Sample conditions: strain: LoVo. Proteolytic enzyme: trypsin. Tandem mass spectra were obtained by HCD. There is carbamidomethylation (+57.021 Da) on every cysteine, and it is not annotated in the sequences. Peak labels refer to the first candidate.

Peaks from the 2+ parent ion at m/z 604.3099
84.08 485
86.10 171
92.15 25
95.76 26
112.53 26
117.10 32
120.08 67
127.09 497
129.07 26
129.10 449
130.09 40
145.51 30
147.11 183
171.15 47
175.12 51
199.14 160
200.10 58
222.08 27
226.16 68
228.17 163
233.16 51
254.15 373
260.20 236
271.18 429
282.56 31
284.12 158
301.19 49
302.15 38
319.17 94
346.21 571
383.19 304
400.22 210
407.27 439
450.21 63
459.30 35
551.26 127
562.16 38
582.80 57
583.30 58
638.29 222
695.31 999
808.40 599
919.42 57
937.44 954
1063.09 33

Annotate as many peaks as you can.
175.12 y1; 319.17 y3; 450.21 y4; 551.26 y5; 638.29 y6; 695.31 y7; 808.40 y8; 937.44 y9; 271.18 b2; 400.22 b3; 302.15 y3-17; 919.42 y9-18; 254.15 b2-17; 383.19 b3-17; 84.08 immonium K-17; 86.10 immonium L/I

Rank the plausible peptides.
#1 [Carbamyl]-VKEIGSTMSGR, 99%

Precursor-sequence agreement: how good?
We calculate m/z 604.3086, so the error is +2.1 ppm.

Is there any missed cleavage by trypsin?
The sequence shows 1: after K2.